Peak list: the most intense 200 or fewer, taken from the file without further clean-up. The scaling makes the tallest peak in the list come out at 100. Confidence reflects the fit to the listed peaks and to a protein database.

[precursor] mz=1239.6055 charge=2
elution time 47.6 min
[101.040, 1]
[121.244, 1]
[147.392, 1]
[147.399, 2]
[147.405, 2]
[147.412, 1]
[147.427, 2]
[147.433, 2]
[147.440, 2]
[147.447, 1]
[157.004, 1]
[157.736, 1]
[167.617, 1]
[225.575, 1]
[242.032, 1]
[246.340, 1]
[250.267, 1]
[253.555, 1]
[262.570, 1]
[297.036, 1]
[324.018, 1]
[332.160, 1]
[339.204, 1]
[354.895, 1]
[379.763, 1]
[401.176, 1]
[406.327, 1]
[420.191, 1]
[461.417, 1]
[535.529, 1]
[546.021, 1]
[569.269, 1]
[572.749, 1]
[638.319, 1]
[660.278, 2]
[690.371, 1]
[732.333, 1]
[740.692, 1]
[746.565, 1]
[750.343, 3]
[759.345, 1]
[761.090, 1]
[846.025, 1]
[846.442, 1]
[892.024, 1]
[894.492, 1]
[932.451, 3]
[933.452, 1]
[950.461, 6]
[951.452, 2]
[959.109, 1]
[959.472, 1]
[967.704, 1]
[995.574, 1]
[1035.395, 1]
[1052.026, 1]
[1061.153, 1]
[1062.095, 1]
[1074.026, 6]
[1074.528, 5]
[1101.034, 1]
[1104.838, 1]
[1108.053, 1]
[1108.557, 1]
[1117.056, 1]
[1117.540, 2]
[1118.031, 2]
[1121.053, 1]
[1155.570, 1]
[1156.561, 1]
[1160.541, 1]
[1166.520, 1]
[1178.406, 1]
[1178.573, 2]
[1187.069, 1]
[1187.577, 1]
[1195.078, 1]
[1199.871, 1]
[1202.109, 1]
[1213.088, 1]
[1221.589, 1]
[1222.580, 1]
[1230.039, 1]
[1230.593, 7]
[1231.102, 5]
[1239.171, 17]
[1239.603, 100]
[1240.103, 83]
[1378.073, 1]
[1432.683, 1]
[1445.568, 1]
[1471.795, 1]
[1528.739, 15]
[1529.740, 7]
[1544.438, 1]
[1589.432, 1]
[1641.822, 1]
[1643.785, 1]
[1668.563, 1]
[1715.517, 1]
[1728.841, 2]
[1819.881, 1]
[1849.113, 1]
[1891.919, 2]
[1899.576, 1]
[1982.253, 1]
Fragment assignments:
| m/z | ion |
|---|---|
| 401.18 | y4 |
| 660.28 | y6 |
| 759.35 | y7 |
| 959.47 | y9 |
| 1160.54 | y11 |
| 1528.74 | y15 |
| 1641.82 | y16 |
| 1728.84 | y17 |
| 1891.92 | y18 |
| 1074.03 | y21^2 |
| 1117.54 | y22^2 |
| 332.16 | b3 |
| 750.34 | b7 |
| 950.46 | b9 |
| 1108.05 | b21^2 |
| 1187.07 | b23^2 |
| 569.27 | b6-18 |
| 732.33 | b7-18 |
| 932.45 | b9-18 |
| 1178.57 | b23-17^2 |
| 1230.59 | prec-18^2 |
| 1239.60 | prec^2 |
| 933.45 | b9-18 13C |
| 1074.53 | y21^2 13C |
| 1108.56 | b21^2 13C |
| 1187.58 | b23^2 13C |
| 1231.10 | prec-18^2 13C |
| 1240.10 | prec^2 13C |
| 1529.74 | y15 13C |
Peptide call: PFSPSAYSLPASLNSSIVMQHGTS [secure, 99%]
Error: +2.7 ppm
Share of listed intensity explained: 73%
Observed mass: 2477.196 Da
Residues whose order the peaks leave open: P1-F2, P4-A6, P10-L13, N14-S15, S16-I17, M19-Q20, G22-T23

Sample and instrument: Experimental condition: run type: standard. For these spectra the fragmentation method was HCD. The peptides are synthetic standards.